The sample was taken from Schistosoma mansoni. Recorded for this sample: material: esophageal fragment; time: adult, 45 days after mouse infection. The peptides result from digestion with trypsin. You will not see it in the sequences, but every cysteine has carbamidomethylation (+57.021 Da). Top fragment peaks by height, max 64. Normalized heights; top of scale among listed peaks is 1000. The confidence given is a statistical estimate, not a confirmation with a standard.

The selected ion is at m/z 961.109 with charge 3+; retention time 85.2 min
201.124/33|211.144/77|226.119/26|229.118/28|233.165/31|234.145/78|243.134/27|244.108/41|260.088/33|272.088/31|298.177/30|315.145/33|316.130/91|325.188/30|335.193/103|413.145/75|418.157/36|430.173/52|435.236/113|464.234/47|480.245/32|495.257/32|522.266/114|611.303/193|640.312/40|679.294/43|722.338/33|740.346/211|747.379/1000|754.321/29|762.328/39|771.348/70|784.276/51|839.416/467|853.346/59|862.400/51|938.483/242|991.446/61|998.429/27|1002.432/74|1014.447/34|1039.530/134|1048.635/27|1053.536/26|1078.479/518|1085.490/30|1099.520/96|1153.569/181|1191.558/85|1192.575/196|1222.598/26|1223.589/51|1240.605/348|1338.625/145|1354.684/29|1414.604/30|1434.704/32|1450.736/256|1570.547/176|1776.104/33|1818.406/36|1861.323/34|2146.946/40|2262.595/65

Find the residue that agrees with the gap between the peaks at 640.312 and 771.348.
gap=131.036; residue=methionine (M); residue mass=131.040

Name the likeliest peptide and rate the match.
{"WENPLMGWASSGDPLSNTVVEFETSK": 0.90}

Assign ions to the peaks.
m/z 839.416: y7
m/z 1240.605: y11
m/z 1450.736: y13
m/z 938.483: y8
m/z 740.346: y6
m/z 611.303: y5
m/z 1153.569: y10
m/z 1039.530: y9
m/z 335.193: y3
m/z 316.130: b2
m/z 234.145: y2
m/z 211.144: internal-PL
m/z 413.145: b3-NH3
m/z 771.348: b6
m/z 430.173: b3
m/z 1223.589: y11-NH3
m/z 464.234: y4
m/z 244.108: internal-GW
m/z 640.312: b5
m/z 1014.447: b8
m/z 260.088: internal-SGD
m/z 315.145: internal-GWA
m/z 722.338: y6-H2O
m/z 298.177: internal-PLS
m/z 1085.490: b9
m/z 325.188: internal-NPL
m/z 754.321: b6-NH3
m/z 229.118: internal-VE
m/z 1222.598: y11-H2O
Apparently also in the isolation window: ISSDEFLTAWNDYFLSEDPQSPYR, charge 3, m/z 960.77; its peaks: b2 201.124, y3 435.236, y4 522.266, b6 679.294, y6 747.379, y7 862.400, y8 991.446, y9 1078.479, y10 1191.558, y11 1338.625